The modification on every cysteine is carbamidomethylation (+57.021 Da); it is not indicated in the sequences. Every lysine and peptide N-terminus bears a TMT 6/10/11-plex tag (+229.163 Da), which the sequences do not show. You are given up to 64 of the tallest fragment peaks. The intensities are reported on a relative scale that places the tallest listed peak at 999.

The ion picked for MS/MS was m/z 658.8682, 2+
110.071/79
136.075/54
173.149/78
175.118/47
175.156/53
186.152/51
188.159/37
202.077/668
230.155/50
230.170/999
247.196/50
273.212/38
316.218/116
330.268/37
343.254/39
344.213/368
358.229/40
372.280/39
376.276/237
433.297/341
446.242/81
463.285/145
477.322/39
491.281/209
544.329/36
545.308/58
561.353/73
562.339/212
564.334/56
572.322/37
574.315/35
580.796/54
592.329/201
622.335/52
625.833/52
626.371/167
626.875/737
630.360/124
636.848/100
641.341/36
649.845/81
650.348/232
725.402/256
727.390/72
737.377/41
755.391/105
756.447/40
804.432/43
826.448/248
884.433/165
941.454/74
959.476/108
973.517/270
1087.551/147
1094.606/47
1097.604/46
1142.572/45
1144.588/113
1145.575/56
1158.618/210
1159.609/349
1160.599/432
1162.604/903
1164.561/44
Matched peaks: intact tag (230.170), b1+ (344.213), y2+ (433.297), y6+ (973.517), y4+ (725.402), y5+ (826.448), y1+ (376.276), precursor-NH3++ (650.348), y3+ (562.339), b2+ (491.281), b3+ (592.329), b5+ (884.433), a2+ (463.285), a1+ (316.218), b4+ (755.391), b6+ (941.454), y3-NH3+ (545.308), a3+ (564.334), Y immonium (136.075), b4-H2O+ (737.377), y3-H2O+ (544.329), b3-H2O+ (574.315)
Proposed peptides: {"NFTYEGK": "firm"}
Molecular formula: C55[13C]8H95N11[15N]2O17 | Theoretical neutral mass: 1315.7178 Da | Precursor error: +3.1 ppm | Explained intensity: 44% | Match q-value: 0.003 | Measured neutral mass: 1315.722 Da | Cleavage: one end was not made by the enzyme | Order not shown by the fragments: none

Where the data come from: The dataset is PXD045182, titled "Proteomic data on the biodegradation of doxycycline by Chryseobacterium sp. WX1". The biological source of the sample is Chryseobacterium sp. P567. Proteins were cut into peptides with trypsin. Fragment spectra were generated by HCD and measured on Orbitrap Exploris 480.